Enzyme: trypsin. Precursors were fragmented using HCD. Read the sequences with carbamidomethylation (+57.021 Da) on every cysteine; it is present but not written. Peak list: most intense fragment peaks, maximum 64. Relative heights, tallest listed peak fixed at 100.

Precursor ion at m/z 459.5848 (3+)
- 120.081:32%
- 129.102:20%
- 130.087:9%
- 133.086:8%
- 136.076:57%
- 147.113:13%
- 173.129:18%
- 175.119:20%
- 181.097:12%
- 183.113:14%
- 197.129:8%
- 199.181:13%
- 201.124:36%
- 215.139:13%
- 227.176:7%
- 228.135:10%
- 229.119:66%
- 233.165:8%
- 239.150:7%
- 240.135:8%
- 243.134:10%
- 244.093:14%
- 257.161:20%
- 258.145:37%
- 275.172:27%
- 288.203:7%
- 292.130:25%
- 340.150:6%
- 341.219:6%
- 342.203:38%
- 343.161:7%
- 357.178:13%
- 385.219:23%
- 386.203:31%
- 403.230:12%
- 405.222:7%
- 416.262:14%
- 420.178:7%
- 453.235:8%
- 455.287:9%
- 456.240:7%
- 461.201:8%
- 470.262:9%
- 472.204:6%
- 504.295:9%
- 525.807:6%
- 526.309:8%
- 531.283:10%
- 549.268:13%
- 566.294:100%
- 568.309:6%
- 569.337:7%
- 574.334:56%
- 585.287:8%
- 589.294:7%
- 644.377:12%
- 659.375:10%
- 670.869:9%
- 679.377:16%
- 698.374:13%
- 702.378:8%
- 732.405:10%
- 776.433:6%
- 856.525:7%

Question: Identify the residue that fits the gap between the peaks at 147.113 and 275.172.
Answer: The residue mass of glutamine (Q) is 128.059, which matches the gap of 128.059.

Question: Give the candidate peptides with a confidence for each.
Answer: VEILNELYQQK (99%)

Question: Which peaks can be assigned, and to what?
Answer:
| m/z | ion |
|---|---|
| 566.294 | y4 |
| 229.119 | b2 |
| 136.076 | imm Y |
| 342.203 | b3 |
| 258.145 | y2-NH3 |
| 201.124 | a2 |
| 386.203 | y3-NH3 |
| 275.172 | y2 |
| 292.130 | internal YQ |
| 385.219 | y3-H2O |
| 257.161 | y2-H2O |
| 129.102 | y1-H2O |
| 679.377 | y5 |
| 244.093 | internal NE |
| 147.113 | y1 |
| 357.178 | internal LNE |
| 698.374 | b6 |
| 199.181 | internal IL-CO |
| 215.139 | internal EI-CO |
| 549.268 | y4-NH3 |
| 403.230 | y3 |
| 228.135 | internal LN |
| 243.134 | internal EI |
| 130.087 | y1-NH3 |
| 455.287 | b4 |
| 470.262 | internal EILN |
| 227.176 | internal IL |
| 341.219 | internal ILN |

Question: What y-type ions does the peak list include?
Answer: y1, y2, y3, y4 and y5.

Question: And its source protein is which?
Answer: Transport and Golgi organization protein 1 homolog (MIA3, Q5JRA6), residues 1520 to 1530.